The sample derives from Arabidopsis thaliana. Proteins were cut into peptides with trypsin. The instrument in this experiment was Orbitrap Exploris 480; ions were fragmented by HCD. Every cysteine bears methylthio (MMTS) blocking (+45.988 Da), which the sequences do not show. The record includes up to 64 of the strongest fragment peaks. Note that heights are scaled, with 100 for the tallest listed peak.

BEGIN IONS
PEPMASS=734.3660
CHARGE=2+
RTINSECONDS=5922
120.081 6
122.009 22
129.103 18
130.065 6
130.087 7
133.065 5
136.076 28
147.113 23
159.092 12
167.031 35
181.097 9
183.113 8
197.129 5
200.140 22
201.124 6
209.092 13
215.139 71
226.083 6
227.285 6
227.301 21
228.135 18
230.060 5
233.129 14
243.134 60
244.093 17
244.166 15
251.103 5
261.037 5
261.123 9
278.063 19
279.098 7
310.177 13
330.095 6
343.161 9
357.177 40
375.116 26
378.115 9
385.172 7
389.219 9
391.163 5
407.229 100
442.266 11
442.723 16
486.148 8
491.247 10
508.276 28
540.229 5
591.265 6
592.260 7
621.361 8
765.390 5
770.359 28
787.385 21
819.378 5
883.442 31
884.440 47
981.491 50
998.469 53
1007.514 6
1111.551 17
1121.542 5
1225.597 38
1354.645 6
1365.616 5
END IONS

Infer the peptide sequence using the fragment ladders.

In neutral form, the 2+ precursor at m/z 734.3660 has a mass of 1466.717 Da.

y series read C-terminus first; origin at water plus a proton (19.018):
y1 147.113: +128.095 = K
y2 310.177: +163.064 = Y
y3 407.229: +97.052 = P
y4 508.276: +101.047 = T
y5 621.361: +113.085 = L/I
y6 770.359: +148.998 = C(+45.99)
y7 883.442: +113.083 = L/I
y8 998.469: +115.027 = D
y9 1111.551: +113.082 = L/I
y10 1225.597: +114.046 = N
y11 1354.645: +129.048 = E
The gap from the last y ion to the whole peptide (MH+) is 113.08, which corresponds to L/I

The b-ion series, read from the N-terminus, with a start of 1.007 (one proton):
b2 243.134: +242.127 = perhaps E + L/I, or K + N (order unknown)
b3 357.177: +114.043 = N

Match: LENLDLCLTPYK, calculated mass 1466.715 Da. The mass differences alone cannot distinguish L from I.

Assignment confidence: 0.99
Explained peaks: {"129.103": "y1-H2O", "130.087": "y1-NH3", "136.076": "immonium Y", "147.113": "y1", "200.140": "internal NL-CO", "215.139": "a2", "226.083": "internal EN-H2O", "228.135": "internal NL", "233.129": "internal PY-CO", "243.134": "b2", "244.093": "internal EN", "261.123": "internal PY", "310.177": "y2", "343.161": "internal NLD", "357.177": "b3", "378.115": "internal DLC", "389.219": "y3-H2O", "407.229": "y3", "491.247": "y4-NH3", "508.276": "y4", "621.361": "y5", "770.359": "y6", "883.442": "y7", "998.469": "y8", "1111.551": "y9", "1225.597": "y10", "1354.645": "y11"}